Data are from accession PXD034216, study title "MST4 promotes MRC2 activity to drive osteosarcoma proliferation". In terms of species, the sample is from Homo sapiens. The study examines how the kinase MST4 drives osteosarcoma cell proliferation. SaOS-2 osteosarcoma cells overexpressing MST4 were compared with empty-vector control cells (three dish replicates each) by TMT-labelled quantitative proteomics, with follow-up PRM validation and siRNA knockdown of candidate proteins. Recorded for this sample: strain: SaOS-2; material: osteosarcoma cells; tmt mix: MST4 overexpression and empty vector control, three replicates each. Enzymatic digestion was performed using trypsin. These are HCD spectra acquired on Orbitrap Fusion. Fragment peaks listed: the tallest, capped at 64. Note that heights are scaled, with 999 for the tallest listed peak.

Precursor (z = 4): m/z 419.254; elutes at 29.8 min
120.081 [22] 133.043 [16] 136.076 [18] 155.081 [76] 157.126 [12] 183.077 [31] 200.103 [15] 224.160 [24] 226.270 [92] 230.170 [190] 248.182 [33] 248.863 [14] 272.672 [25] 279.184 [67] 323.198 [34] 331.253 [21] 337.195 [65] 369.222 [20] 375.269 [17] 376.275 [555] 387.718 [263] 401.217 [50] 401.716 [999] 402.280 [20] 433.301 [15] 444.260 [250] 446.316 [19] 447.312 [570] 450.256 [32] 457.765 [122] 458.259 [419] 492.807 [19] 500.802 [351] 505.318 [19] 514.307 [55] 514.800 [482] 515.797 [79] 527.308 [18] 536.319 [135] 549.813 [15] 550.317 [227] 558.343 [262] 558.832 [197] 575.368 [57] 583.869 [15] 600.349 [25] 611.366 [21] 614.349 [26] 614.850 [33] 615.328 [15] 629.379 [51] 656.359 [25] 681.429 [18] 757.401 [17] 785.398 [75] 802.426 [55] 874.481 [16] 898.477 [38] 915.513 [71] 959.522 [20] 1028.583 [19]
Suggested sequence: [+229.1629]-ASREEILAQAK[+229.1629] (0.99)
Modifications: a TMT 6/10/11-plex tag on the N-terminus and a TMT 6/10/11-plex tag on K11
Chemical formula: C67[13C]8H130N18[15N]2O22
Theoretical neutral mass: 1672.9878 Da
Explained intensity: 66%
Bonds covered: 8 of 10
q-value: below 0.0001
Labelled peaks: 376.275 y1+ +K[+229.1629]; 447.312 y2+ +A; 224.160 y2++; 575.368 y3+ +Q; 272.672 b3++ +[+229.1629]-ASR; 337.195 b4++ +E; 802.426 b5+ +E; 401.716 b5++; 915.513 b6+ +I; 458.259 b6++; 1028.583 b7+ +L; 514.800 b7++; 550.317 b8++ +A; 614.349 b9++ +Q; 558.343 y3-NH3+; 629.379 y4-NH3+; 492.807 y7-NH3++; 527.308 b3-NH3+; 656.359 b4-NH3+; 785.398 b5-NH3+; 898.477 b6-NH3+; 200.103 internal-AQ; 230.170 tag ion; 614.850 b9++ iso1